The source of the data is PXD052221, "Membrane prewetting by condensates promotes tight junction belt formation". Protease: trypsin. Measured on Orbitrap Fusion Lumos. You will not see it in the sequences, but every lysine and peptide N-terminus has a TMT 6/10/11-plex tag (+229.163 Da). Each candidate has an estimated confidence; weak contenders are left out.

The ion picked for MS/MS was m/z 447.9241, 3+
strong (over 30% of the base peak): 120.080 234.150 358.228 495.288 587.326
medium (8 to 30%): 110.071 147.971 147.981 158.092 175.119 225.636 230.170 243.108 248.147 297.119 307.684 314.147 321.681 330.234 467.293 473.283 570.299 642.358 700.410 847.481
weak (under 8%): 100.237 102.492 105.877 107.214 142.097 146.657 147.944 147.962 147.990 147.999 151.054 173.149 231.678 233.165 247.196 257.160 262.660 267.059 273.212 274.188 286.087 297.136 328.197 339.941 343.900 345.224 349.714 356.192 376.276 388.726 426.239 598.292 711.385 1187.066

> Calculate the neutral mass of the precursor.
In daltons, 1340.750, from (m/z − 1.00728) × 3.

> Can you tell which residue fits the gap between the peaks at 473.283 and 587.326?
The peaks are 114.043 apart, matching asparagine (N) with residue mass 114.043.

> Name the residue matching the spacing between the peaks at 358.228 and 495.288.
The interval measures 137.060 and matches histidine (H), residue mass 137.059.

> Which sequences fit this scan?
  QHFINQAVR (99%)

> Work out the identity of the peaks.
immonium H (110.071); immonium F (120.080); y1-NH3 (158.092); y1 (175.119); tag ion (230.170); internal NQ (243.108); b2²⁺ (248.147); y2-NH3 (257.160); y2 (274.188); internal NQA (314.147); b3²⁺ (321.681); y3-NH3 (328.197); a1 (330.234); y3 (345.224); internal INQ (356.192); b1 (358.228); b5-H2O²⁺ (426.239); a2 (467.293); y4 (473.283); b2 (495.288); y5-NH3 (570.299); y5 (587.326); b3 (642.358); y6 (700.410); y7 (847.481)

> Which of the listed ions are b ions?
b1, b2 and b3.